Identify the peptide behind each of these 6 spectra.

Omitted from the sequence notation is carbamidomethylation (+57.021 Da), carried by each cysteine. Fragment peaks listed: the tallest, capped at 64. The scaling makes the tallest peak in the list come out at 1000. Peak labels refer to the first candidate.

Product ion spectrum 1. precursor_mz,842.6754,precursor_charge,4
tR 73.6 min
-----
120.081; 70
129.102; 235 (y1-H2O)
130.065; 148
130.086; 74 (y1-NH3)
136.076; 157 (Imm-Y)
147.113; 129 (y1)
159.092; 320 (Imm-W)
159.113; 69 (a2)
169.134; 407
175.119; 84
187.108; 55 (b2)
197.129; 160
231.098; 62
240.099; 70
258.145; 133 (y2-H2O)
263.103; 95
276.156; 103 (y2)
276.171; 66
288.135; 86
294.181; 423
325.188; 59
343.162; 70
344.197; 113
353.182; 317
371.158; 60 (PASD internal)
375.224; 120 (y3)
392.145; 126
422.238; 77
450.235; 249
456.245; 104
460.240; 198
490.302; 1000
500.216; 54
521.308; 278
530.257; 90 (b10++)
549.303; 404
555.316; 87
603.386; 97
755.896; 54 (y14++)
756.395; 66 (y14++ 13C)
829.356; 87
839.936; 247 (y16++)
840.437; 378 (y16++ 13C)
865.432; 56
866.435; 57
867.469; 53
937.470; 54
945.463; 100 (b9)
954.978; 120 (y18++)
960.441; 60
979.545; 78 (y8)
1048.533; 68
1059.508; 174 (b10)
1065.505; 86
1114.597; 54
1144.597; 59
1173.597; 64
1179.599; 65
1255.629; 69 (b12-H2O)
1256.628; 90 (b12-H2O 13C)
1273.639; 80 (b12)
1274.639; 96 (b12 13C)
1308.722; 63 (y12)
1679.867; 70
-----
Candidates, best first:
* VSDVSRDSVNLTWTEPASDGGSKITNYIVEK - 0.90
Elemental formula: C145H231N39O53
Explained intensity: 36%

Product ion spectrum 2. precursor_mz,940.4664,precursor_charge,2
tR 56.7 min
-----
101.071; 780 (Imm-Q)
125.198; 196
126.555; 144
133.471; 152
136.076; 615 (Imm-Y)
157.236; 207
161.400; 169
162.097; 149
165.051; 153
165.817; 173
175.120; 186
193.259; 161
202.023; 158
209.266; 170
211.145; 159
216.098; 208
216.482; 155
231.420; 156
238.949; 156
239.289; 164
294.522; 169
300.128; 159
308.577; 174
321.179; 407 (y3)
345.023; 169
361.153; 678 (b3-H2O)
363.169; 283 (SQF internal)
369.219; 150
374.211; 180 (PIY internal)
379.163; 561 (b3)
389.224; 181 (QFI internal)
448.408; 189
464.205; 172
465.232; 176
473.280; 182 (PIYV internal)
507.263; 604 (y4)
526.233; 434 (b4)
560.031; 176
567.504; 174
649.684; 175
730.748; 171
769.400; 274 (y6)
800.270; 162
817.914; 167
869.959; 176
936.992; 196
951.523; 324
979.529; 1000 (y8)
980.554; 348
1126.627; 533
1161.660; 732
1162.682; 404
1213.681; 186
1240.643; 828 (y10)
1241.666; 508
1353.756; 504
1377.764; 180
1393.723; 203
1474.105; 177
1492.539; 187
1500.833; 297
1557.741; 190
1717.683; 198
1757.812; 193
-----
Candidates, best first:
* YSQFINFPIYVWSSK picked at isotope +1 - 0.85
* YSQFIN(+0.98)FPIYVWSSK - 0.05
Elemental formula: C93H127N19O23
Explained intensity: 39%

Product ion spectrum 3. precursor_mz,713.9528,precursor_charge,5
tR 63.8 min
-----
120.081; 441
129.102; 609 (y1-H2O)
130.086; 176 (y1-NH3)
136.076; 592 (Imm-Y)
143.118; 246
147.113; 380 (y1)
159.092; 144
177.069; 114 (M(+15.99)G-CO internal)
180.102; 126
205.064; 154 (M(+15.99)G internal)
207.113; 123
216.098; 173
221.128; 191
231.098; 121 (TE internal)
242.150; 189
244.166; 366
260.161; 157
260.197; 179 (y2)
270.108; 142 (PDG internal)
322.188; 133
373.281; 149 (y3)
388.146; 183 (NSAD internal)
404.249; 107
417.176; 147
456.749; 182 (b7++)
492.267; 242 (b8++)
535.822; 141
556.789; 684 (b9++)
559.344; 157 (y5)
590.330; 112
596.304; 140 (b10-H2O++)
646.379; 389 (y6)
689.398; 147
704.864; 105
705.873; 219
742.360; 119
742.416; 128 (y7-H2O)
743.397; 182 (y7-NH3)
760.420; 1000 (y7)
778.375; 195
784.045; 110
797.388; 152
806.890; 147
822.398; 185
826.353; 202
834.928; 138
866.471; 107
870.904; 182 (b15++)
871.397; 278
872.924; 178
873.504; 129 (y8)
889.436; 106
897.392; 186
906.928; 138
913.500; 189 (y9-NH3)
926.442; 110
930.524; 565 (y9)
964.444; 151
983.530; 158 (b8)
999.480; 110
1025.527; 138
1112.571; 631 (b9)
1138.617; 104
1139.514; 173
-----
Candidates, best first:
* LKQREEQAEPDGTEEADKSAYLM(+15.99)GLNSADLLK - 0.90
Elemental formula: C150H245N41O57S
Explained intensity: 55%

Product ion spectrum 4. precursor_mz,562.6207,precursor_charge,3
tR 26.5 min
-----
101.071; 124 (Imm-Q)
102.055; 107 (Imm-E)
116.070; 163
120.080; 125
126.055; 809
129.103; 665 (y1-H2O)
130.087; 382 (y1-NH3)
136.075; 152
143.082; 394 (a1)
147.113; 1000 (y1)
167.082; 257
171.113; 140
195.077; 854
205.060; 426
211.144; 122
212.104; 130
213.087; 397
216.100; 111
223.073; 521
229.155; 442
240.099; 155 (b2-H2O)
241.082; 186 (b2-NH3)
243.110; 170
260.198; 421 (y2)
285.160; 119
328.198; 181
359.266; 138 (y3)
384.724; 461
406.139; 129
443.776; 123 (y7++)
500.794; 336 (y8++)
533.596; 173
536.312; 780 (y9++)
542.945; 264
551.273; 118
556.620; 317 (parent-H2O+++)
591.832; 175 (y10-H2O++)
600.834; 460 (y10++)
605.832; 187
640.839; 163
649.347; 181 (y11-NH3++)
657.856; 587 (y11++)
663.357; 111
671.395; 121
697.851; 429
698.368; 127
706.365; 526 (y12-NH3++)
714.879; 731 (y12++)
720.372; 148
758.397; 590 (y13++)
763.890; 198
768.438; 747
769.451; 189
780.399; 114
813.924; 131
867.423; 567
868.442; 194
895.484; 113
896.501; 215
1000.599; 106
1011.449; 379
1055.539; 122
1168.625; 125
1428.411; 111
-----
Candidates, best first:
* (+42.01)-QSNNEANLREEVLK - 0.99
Elemental formula: C69H116N22O27
Explained intensity: 44%

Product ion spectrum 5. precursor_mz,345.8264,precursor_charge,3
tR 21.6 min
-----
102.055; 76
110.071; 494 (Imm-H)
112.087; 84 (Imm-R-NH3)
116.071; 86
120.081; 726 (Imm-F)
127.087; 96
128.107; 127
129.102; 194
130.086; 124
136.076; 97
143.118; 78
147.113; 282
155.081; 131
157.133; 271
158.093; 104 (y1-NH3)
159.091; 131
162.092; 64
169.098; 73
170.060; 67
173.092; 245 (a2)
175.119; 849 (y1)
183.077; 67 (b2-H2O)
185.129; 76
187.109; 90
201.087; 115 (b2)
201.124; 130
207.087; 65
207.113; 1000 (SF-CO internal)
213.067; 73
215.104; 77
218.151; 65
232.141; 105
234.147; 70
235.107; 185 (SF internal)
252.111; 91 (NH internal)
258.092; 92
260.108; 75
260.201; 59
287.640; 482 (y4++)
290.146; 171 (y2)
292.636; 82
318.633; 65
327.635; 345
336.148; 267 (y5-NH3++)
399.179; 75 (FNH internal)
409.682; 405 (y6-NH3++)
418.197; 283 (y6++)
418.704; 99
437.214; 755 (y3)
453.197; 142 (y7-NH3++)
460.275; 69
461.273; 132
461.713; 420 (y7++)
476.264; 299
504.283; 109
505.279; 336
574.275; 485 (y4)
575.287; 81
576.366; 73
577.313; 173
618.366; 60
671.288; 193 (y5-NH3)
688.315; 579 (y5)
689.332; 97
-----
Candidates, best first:
* (+42.01)-ASFNHFDR - 0.99
Elemental formula: C46H62N14O14
Explained intensity: 63%

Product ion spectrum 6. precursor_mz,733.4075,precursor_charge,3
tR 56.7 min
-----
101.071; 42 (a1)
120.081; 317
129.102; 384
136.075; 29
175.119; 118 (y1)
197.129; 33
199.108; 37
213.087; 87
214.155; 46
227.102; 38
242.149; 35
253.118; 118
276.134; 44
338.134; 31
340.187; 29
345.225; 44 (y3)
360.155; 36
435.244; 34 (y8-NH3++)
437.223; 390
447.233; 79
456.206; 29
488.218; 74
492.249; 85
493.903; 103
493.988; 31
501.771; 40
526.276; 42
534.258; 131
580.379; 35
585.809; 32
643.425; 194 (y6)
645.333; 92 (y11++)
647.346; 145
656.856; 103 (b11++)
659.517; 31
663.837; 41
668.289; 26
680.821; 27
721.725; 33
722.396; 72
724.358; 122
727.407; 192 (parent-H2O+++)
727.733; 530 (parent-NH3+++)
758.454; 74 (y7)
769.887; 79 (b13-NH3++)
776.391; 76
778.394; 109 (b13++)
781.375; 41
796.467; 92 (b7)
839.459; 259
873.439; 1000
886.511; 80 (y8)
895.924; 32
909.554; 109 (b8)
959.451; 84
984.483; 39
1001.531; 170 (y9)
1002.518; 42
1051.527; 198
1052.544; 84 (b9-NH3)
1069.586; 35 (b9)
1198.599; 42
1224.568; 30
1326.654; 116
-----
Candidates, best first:
* QGIREVILCKDQDGKIGLR - 0.99
Elemental formula: C93H164N30O29S
Explained intensity: 31%

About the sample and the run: Sample origin: Homo sapiens. Enzyme used for proteolysis: trypsin. Fragmentation was done with HCD.